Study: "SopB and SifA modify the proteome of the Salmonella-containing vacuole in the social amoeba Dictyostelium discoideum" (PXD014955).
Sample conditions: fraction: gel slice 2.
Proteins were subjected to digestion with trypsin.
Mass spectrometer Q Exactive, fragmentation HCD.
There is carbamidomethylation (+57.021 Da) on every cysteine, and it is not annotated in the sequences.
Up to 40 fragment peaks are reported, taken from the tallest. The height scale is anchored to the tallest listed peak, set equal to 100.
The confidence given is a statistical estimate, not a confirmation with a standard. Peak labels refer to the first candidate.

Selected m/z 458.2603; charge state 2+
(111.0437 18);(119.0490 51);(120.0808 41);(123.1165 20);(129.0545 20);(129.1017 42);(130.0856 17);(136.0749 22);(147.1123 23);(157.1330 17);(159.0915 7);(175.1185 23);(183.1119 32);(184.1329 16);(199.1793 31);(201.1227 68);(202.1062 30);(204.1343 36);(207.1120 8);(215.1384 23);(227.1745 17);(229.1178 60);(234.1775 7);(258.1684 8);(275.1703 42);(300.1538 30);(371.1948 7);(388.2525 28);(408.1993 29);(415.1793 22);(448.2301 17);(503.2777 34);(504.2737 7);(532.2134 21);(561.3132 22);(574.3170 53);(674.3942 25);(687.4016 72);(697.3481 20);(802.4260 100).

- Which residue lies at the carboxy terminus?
  The residue is lysine (K).

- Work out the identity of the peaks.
  y1 (147.1123), y2 (204.1343), y3 (275.1703), y4 (388.2525), y5 (503.2777), y6 (574.3170), y7 (687.4016), y8 (802.4260), b2 (229.1178), y1-18 (129.1017), y1-17 (130.0856), a2 (201.1227), int. DLA (300.1538), int. DLAD (415.1793)

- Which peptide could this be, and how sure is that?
  IDLADIAGK
Match confidence: secure

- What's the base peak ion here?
  m/z 802.4260 is assigned as y8, that is, the last 8 residues (DLADIAGK), charge 1+.

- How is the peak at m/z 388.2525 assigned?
  The signal at m/z 388.2525 corresponds to y4, namely the last 4 residues (IAGK), charge 1+.

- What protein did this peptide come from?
  Poly [ADP-ribose] polymerase (adprt3, Q54E42, Dictyostelium discoideum), residues 1924 to 1932; it is shared, with other genes numbering 1.